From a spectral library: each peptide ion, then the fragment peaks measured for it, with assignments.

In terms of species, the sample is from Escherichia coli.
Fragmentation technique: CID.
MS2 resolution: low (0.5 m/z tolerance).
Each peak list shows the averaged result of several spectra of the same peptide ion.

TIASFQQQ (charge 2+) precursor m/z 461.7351
```text
* 147.30/16%
* 187.40/44%
* 215.10/38% b2
* 240.30/13%
* 241.00/11%
* 257.20/16%
* 258.10/24% a3 or y2-NH3
* 275.00/39% y2
* 285.90/18%
* 373.30/54% b4
* 385.10/14% y3-H2O
* 386.20/28% y3-NH3
* 388.60/20%
* 403.20/56% y3
* 444.10/50%
* 453.10/100%
* 453.90/43%
* 483.90/17%
* 502.20/41% b5-H2O
* 520.20/33% b5
* 521.40/11%
* 532.90/24%
* 550.20/71% y4
* 551.30/11% y4 iso1
* 588.30/16%
* 620.20/13% y5-NH3
* 630.30/31% b6-H2O
* 637.30/38% y5
* 645.30/17%
* 646.30/82%
* 648.30/56% b6
* 659.50/13%
* 690.50/14%
* 691.60/23%
* 708.30/88% y6
* 709.20/12% y6 iso1
* 758.20/32%
* 759.40/14%
* 776.40/74% b7
* 777.00/12%
```
Estimated confidence: 0.99

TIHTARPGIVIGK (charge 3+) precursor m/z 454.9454
```text
* 187.10/13% a2 or y2-NH3
* 209.10/7%
* 215.10/4% b2
* 334.20/2%
* 336.30/3%
* 340.90/6%
* 352.20/5% b3
* 377.80/46% y11-H2O(3+)
* 383.80/100% y11(3+)
* 409.00/2%
* 415.40/3%
* 416.50/3%
* 417.40/2%
* 421.40/3%
* 422.50/2%
* 428.70/5%
* 431.50/3%
* 432.50/2%
* 434.40/4%
* 435.40/22% b4-H2O
* 436.30/17%
* 437.50/11%
* 438.40/5%
* 440.50/5%
* 443.20/3%
* 444.50/8%
* 445.60/5%
* 446.40/3%
* 502.00/4%
* 506.60/25% y10(2+)
* 507.60/3%
* 511.10/2%
* 524.00/3%
* 566.10/25% y11-H2O(2+)
* 567.00/4%
* 575.10/79% y11(2+)
* 576.00/12%
* 600.10/2%
* 609.10/4%
* 683.40/3% y7
```
Estimated confidence: 0.99

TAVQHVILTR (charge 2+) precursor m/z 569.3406
```text
* 227.10/9%
* 228.10/8%
* 272.10/7% b3
* 276.20/11% y2
* 369.80/20% y6(2+)
* 389.20/31% y3
* 425.00/54%
* 425.90/12%
* 433.90/8% y7(2+)
* 465.70/9%
* 483.40/92% y8(2+)
* 497.20/7%
* 502.30/70% y4
* 503.30/18% y4 iso1
* 509.20/7% a5
* 519.00/25% y9(2+)
* 532.40/8%
* 533.60/14%
* 537.30/20% b5
* 538.30/9% b5 iso1
* 541.30/9%
* 547.50/16%
* 548.60/8%
* 551.30/8%
* 552.30/6%
* 558.00/13%
* 560.60/57% prec-H2O(2+)
* 561.40/11%
* 601.40/54% y5
* 602.40/15% y5 iso1
* 636.30/37% b6
* 637.40/11% b6 iso1
* 738.40/100% y6
* 739.50/35% y6 iso1
* 749.30/20% b7
* 750.40/7% b7 iso1
* 862.40/8% b8
* 866.40/44% y7
* 867.50/18% y7 iso1
* 965.50/12% y8
```
Estimated confidence: 0.99

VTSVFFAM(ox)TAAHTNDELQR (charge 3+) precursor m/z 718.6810
```text
* 542.50/6% y9(2+)
* 545.40/5% y4
* 589.80/16%
* 590.50/8%
* 616.40/13%
* 628.50/5% y11(2+)
* 631.30/10% b12-H2O(2+)
* 632.30/5%
* 640.60/9% b12(2+)
* 646.20/56%
* 647.10/7%
* 691.80/5%
* 737.60/18% y13(2+)
* 738.10/9%
* 748.40/5%
* 753.20/10%
* 802.10/6%
* 802.60/5%
* 811.10/67% y14(2+)
* 812.00/16%
* 817.30/5%
* 818.50/5%
* 845.60/5%
* 852.70/8%
* 875.60/10% y7 or y15-H2O(2+)
* 876.50/10%
* 884.60/100% y15(2+)
* 885.40/25%
* 904.40/5%
* 934.10/16% y16(2+)
* 935.00/6%
* 968.70/8%
* 969.60/6%
* 977.70/80% y17(2+)
* 978.50/29%
* 990.70/7% b18(2+)
* 991.50/5%
* 1004.70/8%
* 1028.00/6% y18(2+)
* 1033.20/6%
```
Estimated confidence: 0.99